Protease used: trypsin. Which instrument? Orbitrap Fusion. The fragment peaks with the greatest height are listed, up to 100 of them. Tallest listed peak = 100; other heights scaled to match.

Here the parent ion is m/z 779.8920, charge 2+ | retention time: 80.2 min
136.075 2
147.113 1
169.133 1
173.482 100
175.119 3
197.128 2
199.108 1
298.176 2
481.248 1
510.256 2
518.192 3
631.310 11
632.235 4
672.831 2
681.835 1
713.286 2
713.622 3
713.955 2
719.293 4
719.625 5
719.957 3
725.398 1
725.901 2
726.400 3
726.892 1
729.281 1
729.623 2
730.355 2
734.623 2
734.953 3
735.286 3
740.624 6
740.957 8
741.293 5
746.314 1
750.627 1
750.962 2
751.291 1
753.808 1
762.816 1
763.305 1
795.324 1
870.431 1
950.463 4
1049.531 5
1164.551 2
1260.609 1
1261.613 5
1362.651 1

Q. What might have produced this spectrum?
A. VPTPDVSVVDLTC[Carboxymethyl]R
Probability: 99%

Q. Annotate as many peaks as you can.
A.
169.133	a2
175.119	y1
197.128	b2
298.176	b3
510.256	b5
631.310	y11++
672.831	y12-H2O++
681.835	y12++
730.355	y13++
950.463	y8
1049.531	y9
1164.551	y10
1261.613	y11
1362.651	y12

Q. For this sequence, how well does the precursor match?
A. Error -0.9 ppm vs. calculated m/z 779.8927.

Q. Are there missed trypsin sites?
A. Missed cleavages: none.

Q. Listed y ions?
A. y1, y8, y9, y10, y11, y12 and y13.

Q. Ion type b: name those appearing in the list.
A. b2, b3 and b5.